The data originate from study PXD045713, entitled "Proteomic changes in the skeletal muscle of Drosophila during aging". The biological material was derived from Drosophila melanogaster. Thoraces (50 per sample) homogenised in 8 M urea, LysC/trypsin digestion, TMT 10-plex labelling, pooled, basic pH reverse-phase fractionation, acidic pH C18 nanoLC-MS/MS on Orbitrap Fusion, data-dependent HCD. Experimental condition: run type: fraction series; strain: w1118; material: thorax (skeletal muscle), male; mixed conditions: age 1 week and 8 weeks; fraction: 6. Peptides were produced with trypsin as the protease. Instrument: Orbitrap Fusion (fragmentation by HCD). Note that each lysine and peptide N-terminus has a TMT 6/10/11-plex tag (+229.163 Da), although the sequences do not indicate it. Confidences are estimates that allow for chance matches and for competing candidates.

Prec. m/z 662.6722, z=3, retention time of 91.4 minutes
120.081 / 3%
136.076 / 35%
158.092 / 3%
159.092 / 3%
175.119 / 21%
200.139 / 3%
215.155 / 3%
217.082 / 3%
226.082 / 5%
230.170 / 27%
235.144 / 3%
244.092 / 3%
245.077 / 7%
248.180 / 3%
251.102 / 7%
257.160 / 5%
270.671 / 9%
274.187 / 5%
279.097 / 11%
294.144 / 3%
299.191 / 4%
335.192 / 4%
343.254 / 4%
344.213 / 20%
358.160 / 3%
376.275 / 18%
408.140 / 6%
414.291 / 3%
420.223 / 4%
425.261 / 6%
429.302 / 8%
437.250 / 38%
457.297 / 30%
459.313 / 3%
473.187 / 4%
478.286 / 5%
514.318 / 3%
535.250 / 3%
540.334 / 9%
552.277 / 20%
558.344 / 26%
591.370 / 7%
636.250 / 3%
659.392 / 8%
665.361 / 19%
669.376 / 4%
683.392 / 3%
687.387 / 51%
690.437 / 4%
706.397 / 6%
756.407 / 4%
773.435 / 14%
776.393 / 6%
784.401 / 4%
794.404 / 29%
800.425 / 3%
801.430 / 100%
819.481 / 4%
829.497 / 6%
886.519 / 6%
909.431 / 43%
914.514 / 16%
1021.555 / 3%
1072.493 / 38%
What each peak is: 175.119 y1 +R | 274.187 y2 +V | 437.250 y3 +Y | 552.277 y4 +D | 665.361 y5 +I | 794.404 y6 +E | 909.431 y7 +D | 1072.493 y8 +Y | 344.213 b1 +N | 457.297 b2 +I | 558.344 b3 +T | 687.387 b4 +E | 801.430 b5 +N | 914.514 b6 +I | 158.092 y1-NH3 | 257.160 y2-NH3 | 420.223 y3-NH3 | 535.250 y4-NH3 | 776.393 y6-H2O | 540.334 b3-H2O | 669.376 b4-H2O | 784.401 b5-NH3 | 429.302 a2 | 659.392 a4 | 773.435 a5 | 886.519 a6 | 217.082 internal DE-CO | 226.082 internal EN-H2O | 244.092 internal EN | 245.077 internal DE | 251.102 internal YD-CO | 279.097 internal YD | 358.160 internal DEI | 408.140 internal YDE | 473.187 internal DEID | 136.076 imm(Y) | 230.170 cleaved tag
Sequence: NITENIYDEIDYVR
Confidence: 0.99
Formula: C85[13C]4H137N20[15N]O30
Error: +0.1 ppm
Explained intensity: 84%
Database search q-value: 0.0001
Source protein: SAXO downstream of blistered (Sdb, A1Z9M5)
Residues: 576-589
Species: Drosophila melanogaster